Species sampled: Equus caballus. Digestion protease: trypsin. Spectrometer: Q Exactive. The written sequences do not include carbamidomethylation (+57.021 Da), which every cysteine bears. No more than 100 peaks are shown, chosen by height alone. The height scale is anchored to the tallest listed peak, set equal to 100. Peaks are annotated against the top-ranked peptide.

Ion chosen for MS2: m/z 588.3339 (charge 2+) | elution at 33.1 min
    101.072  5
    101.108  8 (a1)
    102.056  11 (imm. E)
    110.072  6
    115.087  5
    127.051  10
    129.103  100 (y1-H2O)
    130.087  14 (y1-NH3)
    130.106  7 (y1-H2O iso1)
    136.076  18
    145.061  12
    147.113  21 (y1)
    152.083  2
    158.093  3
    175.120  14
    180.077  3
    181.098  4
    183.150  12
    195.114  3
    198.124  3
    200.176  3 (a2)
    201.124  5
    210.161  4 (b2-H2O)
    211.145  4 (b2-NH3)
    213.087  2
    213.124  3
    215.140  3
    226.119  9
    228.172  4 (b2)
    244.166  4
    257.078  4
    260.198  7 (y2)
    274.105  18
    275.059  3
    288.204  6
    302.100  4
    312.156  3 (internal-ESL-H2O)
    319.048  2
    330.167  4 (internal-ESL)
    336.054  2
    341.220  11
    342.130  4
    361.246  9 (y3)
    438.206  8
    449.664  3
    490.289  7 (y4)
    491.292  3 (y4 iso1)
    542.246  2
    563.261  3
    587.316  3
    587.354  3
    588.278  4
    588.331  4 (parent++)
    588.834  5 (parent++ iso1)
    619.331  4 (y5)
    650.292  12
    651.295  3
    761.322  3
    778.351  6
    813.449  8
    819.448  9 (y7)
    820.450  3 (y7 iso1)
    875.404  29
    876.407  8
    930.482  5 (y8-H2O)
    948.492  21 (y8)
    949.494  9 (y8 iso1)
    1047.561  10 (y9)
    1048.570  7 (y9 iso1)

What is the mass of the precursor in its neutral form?
Computed: 1174.653 Da. Method: (m/z − 1.00728) × 2.

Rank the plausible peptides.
{"KVESLEETLK": 0.99}

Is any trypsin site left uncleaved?
Missed after K1; count 1.

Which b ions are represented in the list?
b2.